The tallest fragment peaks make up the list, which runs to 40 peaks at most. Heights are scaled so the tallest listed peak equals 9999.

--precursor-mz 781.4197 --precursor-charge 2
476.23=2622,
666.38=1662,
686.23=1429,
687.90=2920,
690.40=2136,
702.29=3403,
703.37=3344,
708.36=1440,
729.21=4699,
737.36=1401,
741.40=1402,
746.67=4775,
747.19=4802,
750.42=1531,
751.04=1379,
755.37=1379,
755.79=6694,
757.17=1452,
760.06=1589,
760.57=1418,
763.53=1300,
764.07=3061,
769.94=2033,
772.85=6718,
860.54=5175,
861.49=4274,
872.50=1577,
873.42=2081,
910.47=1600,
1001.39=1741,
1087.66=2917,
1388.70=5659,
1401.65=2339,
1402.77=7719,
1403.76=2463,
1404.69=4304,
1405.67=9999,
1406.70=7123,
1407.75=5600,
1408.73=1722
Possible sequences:
#1 (+304.21)-GTVQGLPEWDR	90%
Theoretical neutral mass: 1560.8221 Da
Bonds covered: 3 of 10
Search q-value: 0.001
Protein match: Dihydropteroate synthase (KY5_4458c, A0A291QD86)
Position in protein: 8-18
Organism: Streptomyces formicae
Residues whose order the peaks leave open: G1-Q4, G5-L6, P7-E8, W9-R11
Ions assigned: 476.23 (y3) | 690.40 (b4) | 702.29 (y5) | 772.85 (precursor-H2O(2+)) | 860.54 (b6) | 872.50 (y7)

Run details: The sample under study is from Streptomyces formicae. The sample: material: whole-cell biomass; medium: SFM agar; time: 5 days growth. The enzyme used for digestion was trypsin. MS instrument: Orbitrap Eclipse | fragmentation: CID. Fragment m/z values are accurate only to about 0.5.